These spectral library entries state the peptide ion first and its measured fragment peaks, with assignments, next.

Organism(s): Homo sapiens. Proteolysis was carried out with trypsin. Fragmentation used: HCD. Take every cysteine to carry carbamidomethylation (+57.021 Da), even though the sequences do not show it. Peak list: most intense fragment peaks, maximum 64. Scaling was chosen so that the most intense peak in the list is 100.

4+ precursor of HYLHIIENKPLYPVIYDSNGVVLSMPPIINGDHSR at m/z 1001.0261
{104.05, 6} [M immonium] / {110.07, 3} [H immonium] / {136.08, 4} [Y immonium] / {240.14, 4} / {282.18, 7} / {301.13, 5} [b2] / {399.21, 7} [y3] / {504.76, 5} [y9++] /
{544.79, 3} [y10-NH3++] / {553.29, 66} [y10++] / {574.82, 4} [b9++] / {664.36, 5} [b5] / {685.31, 4} [y6] / {704.05, 3} / {723.87, 3} / {761.41, 10} [b12++] /
{777.45, 5} [b6] / {789.74, 25} [b20+++] / {798.39, 4} [y7] / {807.76, 4} / {813.78, 5} / {822.77, 4} [b21+++] / {823.10, 9} [b21+++ isotope] / {855.78, 5} [b22+++] /
{859.48, 6} [b14++] / {906.48, 3} [b7] / {907.49, 3} [b15-NH3++] / {916.02, 7} [b15++] / {916.52, 11} [b15++ isotope] / {997.53, 4} [b16++] / {998.05, 4} / {1002.65, 9} /
{1008.52, 14} [y9] / {1055.06, 4} [b17++] / {1055.56, 5} [b17++ isotope] / {1088.56, 4} [y10-NH3] / {1098.58, 3} [b18++] / {1105.58, 100} [y10] / {1148.61, 4} [b9] / {1155.60, 5} [b19++] /
{1184.11, 17} [b20++] / {1184.61, 28} [b20++ isotope] / {1208.67, 6} / {1209.66, 3} / {1219.64, 4} / {1220.63, 5} / {1225.14, 3} [b21-NH3++] / {1233.65, 17} [b21++] /
{1235.12, 10} / {1236.62, 10} [y11] / {1283.19, 7} [b22++] / {1283.68, 13} [b22++ isotope] / {1323.64, 11} [y12] / {1374.73, 10} [b24-NH3++] / {1383.74, 4} / {1436.72, 6} [y13] /
{1440.26, 4} [b25-NH3++] / {1448.75, 4} [b25++] / {1449.27, 3} / {1449.75, 7} / {1464.71, 3} / {1468.72, 3} / {1521.82, 6} [b12] / {1535.81, 4} [y14]
Estimated confidence: 99%

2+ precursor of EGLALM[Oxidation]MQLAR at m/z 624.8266
{110.07, 4} / {120.08, 34} / {129.10, 11} / {136.08, 11} / {147.11, 8} / {157.13, 12} [int LA-CO] / {169.06, 5} [b2-H2O] / {175.12, 25} [y1] /
{185.13, 14} [int LA] / {185.17, 4} / {187.07, 30} [b2] / {201.12, 11} / {207.11, 4} / {219.15, 27} / {229.12, 8} / {239.10, 9} /
{242.15, 5} [int QL] / {246.16, 20} [y2] / {247.14, 9} / {254.15, 20} / {261.13, 4} [int LM[Oxidation]] / {265.12, 5} / {272.16, 10} [a3] / {282.15, 38} [b3-H2O] /
{295.11, 4} / {300.16, 30} [b3] / {325.19, 23} / {332.16, 9} [int ALM[Oxidation]] / {343.20, 5} [a4] / {353.18, 38} [b4-H2O] / {359.24, 24} [y3] / {368.22, 4} /
{371.20, 16} [b4] / {383.19, 5} [y6++] / {438.27, 8} / {439.74, 10} [y7++] / {443.26, 4} / {466.27, 19} [b5-H2O] / {487.30, 31} [y4] / {539.79, 4} /
{547.32, 4} / {567.31, 4} [b6-CH4SO] / {571.32, 33} / {573.32, 5} / {583.82, 10} / {584.33, 3} / {613.30, 11} [b6-H2O] / {618.34, 88} [y5] /
{694.36, 4} / {701.38, 51} [y6-CH4SO] / {710.39, 10} / {720.36, 4} / {765.38, 100} [y6] / {773.38, 5} / {814.46, 45} [y7-CH4SO] / {816.45, 7} /
{841.43, 5} / {878.46, 69} [y7] / {880.46, 14} / {885.50, 32} [y8-CH4SO] / {887.52, 3} / {949.50, 49} [y8] / {1000.53, 11} / {1062.57, 4} [y9]
Estimated confidence: 99%

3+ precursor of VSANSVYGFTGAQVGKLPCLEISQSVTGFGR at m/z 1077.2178
{129.10, 16} / {187.11, 15} [b2] / {200.14, 21} / {232.14, 10} [y2] / {240.13, 15} [b3-H2O] / {273.12, 15} [int SAN] / {327.17, 10} / {342.14, 14} /
{372.19, 14} [b4] / {423.20, 12} / {424.18, 13} / {436.23, 15} [y4] / {441.21, 34} [b5-H2O] / {442.20, 11} / {459.22, 22} [b5] / {500.22, 10} /
{523.25, 12} / {537.28, 14} [y5] / {540.28, 22} [b6-H2O] / {541.27, 14} [b6-NH3] / {558.29, 12} [b6] / {604.28, 10} / {686.32, 9} / {721.34, 9} [b7] /
{723.37, 18} [y7] / {775.89, 28} [y14++] / {776.39, 30} [y14++ isotope] / {852.43, 9} / {874.47, 20} / {878.45, 10} / {924.99, 17} [y17++] / {925.48, 25} [y17++ isotope] /
{938.47, 44} [y9] / {959.52, 12} / {1039.04, 9} / {1051.55, 28} [y10] / {1053.54, 9} / {1074.55, 11} / {1102.58, 21} [y21++] / {1122.61, 28} /
{1123.60, 15} / {1153.10, 24} [y22++] / {1153.60, 43} [y22++ isotope] / {1180.60, 18} [y11] / {1181.58, 10} [b23-NH3++] / {1226.63, 10} [y23++] / {1227.15, 18} / {1228.13, 9} /
{1255.16, 56} [y24++] / {1255.65, 100} / {1293.67, 10} [y12] / {1328.65, 11} / {1336.69, 87} [y25++] / {1338.66, 30} [b26-NH3++] / {1386.21, 22} [y26++] / {1429.70, 12} [y27++] /
{1430.24, 20} / {1430.71, 25} / {1487.74, 12} / {1550.76, 83} [y14] / {1663.85, 17} [y15] / {1664.82, 11} / {1679.85, 11} [b17] / {1848.94, 10} [y17]
Estimated confidence: 99%

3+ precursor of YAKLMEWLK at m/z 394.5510
{119.05, 17} / {120.08, 5} / {129.09, 4} / {129.10, 62} [y1-H2O] / {130.09, 7} [y1-NH3] / {134.47, 2} / {136.08, 100} [Y immonium] / {136.97, 2} /
{147.04, 8} / {147.11, 16} [y1] / {159.09, 6} [W immonium] / {183.11, 4} / {197.16, 3} / {200.14, 8} [int AK] / {204.44, 3} / {207.11, 9} [a2] /
{216.98, 7} / {260.20, 6} [y2] / {277.99, 4} / {305.99, 40} / {337.02, 8} / {377.24, 4} / {446.28, 16} [y3] / {557.31, 6} [y4-H2O] /
{575.32, 5} [y4] / {604.51, 5} / {650.42, 5} / {706.36, 6} [y5] / {819.44, 21} [y6] / {828.44, 5} / {838.13, 5}
Estimated confidence: 99%

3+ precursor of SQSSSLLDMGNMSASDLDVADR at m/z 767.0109
{130.09, 12} / {147.11, 21} / {172.07, 7} [int GN] / {175.12, 34} [y1] / {181.06, 14} / {199.07, 9} [b2-NH3] / {199.18, 9} [int LL-CO] / {201.12, 8} [int SL] /
{216.10, 51} [b2] / {219.08, 9} [int MS] / {227.18, 6} [int LL] / {247.07, 6} [int DM] / {260.20, 7} / {290.15, 29} [y2] / {303.11, 9} [int MGN] / {303.13, 7} [b3] /
{357.18, 7} / {361.18, 60} [y3] / {372.15, 10} [b4-H2O] / {418.14, 9} [int DMGN] / {441.17, 8} / {460.25, 53} [y4] / {465.28, 8} / {488.27, 7} /
{520.32, 11} / {537.23, 6} / {549.18, 11} / {554.26, 16} / {572.27, 15} [b6-H2O] / {573.27, 7} / {575.28, 88} [y5] / {590.28, 17} [b6] /
{596.80, 11} / {605.31, 7} / {633.40, 9} / {667.35, 9} / {668.33, 6} / {685.36, 16} [b7-H2O] / {686.35, 6} / {688.36, 53} [y6] /
{703.36, 15} [b7] / {748.43, 6} / {800.38, 7} [b8-H2O] / {803.39, 46} [y7] / {818.39, 20} [b8] / {862.49, 12} / {872.41, 6} [y8-H2O] / {890.42, 100} [y8] /
{931.42, 8} [b9-H2O] / {937.49, 6} / {943.45, 7} [y9-H2O] / {949.43, 13} [b9] / {960.48, 6} / {961.46, 67} [y9] / {977.50, 50} / {1030.48, 11} [y10-H2O] /
{1036.45, 8} / {1048.49, 82} [y10] / {1090.58, 11} / {1103.48, 7} / {1108.56, 8} / {1120.49, 17} [b11] / {1179.54, 10} [y11] / {1191.60, 8}
Estimated confidence: 99%